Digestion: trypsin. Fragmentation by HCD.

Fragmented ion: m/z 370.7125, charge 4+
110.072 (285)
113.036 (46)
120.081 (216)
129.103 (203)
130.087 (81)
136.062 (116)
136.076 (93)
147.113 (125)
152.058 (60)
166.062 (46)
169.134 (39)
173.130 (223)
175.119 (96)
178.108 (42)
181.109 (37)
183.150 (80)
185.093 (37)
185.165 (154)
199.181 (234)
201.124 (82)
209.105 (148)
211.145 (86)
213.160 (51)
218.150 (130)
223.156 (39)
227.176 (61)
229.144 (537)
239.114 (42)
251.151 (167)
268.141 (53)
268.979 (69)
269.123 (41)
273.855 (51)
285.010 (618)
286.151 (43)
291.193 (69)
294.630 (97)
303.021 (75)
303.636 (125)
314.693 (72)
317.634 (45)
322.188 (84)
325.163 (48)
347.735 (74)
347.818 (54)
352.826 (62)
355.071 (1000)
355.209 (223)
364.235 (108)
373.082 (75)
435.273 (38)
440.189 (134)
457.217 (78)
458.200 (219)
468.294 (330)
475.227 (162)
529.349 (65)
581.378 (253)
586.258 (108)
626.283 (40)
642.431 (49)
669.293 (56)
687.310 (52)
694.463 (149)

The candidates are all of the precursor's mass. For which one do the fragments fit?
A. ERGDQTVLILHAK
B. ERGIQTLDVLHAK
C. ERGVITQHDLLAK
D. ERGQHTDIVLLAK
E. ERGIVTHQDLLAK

Option: A; peptide: ERGDQTVLILHAK. Count the b and y ions that match: 13 for A, 6 for B, 3 for C, 3 for D and 3 for E.

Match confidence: firm, 99%
Peak identities: 110.07 (imm H) | 129.10 (y1-H2O) | 130.09 (y1-NH3) | 147.11 (y1) | 178.11 (y3++) | 201.12 (y2-NH3) | 218.15 (y2) | 268.14 (b2-H2O) | 269.12 (b2-NH3) | 286.15 (b2) | 291.19 (y5++) | 322.19 (internal-LHA) | 325.16 (b3-H2O) | 347.74 (y6++) | 355.21 (y3) | 364.24 (internal-ILH) | 435.27 (internal-ILHA) | 440.19 (b4-H2O) | 457.22 (internal-RGDQ) | 458.20 (b4) | 468.29 (y4) | 581.38 (y5) | 586.26 (b5) | 669.29 (b6-H2O) | 687.31 (b6) | 694.46 (y6)